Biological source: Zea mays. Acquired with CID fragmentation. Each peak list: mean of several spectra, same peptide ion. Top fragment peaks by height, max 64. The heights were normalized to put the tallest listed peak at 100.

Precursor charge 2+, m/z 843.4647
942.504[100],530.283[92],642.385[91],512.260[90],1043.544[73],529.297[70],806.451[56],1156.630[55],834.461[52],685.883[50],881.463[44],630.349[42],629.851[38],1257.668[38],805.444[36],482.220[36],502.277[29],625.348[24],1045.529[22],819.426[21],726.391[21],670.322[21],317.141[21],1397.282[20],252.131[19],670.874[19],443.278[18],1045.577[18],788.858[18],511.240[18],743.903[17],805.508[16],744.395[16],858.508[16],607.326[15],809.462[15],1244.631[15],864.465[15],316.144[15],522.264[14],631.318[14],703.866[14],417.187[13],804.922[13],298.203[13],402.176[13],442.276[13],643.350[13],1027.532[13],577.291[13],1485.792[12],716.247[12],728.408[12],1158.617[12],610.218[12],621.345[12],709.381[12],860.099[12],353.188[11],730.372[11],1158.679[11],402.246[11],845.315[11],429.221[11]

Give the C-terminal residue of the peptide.
The residue is arginine (R).

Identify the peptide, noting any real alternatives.
SLDLTITHYLSGPLR, 99%

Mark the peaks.
316.144 (b3+) | 402.176 (int(THY)) | 429.221 (b4+) | 442.276 (y4+) | 502.277 (a5+) | 512.260 (b5-H2O+) | 522.264 (y9++) | 529.297 (y5+) | 530.283 (b5+) | 625.348 (b6-H2O+) | 642.385 (y6+) | 643.350 (b6+) | 685.883 (y12++) | 726.391 (b7-H2O+) | 744.395 (b7+) | 805.444 (y7+) | 834.461 (parent-H2O++) | 881.463 (b8+) | 942.504 (y8+) | 1043.544 (y9+) | 1156.630 (y10+) | 1244.631 (b11+) | 1257.668 (y11+) | 1485.792 (y13+)

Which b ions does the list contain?
b3, b4, b5, b6, b7, b8 and b11.